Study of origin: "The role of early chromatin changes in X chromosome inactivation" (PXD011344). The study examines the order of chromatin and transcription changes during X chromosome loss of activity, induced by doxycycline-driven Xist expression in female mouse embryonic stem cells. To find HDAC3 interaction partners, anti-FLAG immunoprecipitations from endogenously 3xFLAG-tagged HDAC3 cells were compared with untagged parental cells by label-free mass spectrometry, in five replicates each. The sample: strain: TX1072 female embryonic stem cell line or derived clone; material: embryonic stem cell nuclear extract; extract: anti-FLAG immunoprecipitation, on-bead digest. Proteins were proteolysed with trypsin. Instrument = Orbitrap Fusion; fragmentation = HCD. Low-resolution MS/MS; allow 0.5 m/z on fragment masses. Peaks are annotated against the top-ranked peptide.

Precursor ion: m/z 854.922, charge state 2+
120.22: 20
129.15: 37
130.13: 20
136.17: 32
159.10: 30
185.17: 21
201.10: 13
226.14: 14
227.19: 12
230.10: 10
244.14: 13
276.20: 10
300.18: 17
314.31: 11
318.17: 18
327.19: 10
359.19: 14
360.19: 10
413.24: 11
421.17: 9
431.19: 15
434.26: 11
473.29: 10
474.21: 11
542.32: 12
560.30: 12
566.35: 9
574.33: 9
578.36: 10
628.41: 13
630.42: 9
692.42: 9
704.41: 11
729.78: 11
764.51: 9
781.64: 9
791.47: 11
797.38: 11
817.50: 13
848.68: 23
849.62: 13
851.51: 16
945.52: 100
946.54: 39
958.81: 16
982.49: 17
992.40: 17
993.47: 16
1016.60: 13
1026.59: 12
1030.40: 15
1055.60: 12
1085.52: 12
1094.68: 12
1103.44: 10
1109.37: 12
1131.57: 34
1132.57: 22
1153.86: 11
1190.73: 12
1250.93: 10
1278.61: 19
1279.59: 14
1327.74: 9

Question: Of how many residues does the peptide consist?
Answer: 15 residues.

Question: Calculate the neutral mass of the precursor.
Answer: Subtract 1.00728 from the m/z and multiply the result by 2: 1707.829 Da.

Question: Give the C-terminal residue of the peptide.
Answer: Arginine (R).

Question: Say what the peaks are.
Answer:
120.22	imm F
159.10	imm W
244.14	y2-H2O
300.18	b3-H2O
318.17	b3
359.19	y3
413.24	b4-H2O
431.19	b4
473.29	y9++
542.32	y5-NH3
560.30	b5-H2O
566.35	y10++
578.36	b5
630.42	y6
764.51	b6
945.52	y9
946.54	y9 isotope
1131.57	y10
1132.57	y10 isotope
1278.61	y11
1279.59	y11 isotope

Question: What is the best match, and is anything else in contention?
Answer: STELFWPSMASLPSR
Match probability: 99%

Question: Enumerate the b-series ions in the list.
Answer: b3, b4, b5 and b6.

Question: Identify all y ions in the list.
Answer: y3, y6, y9, y10 and y11.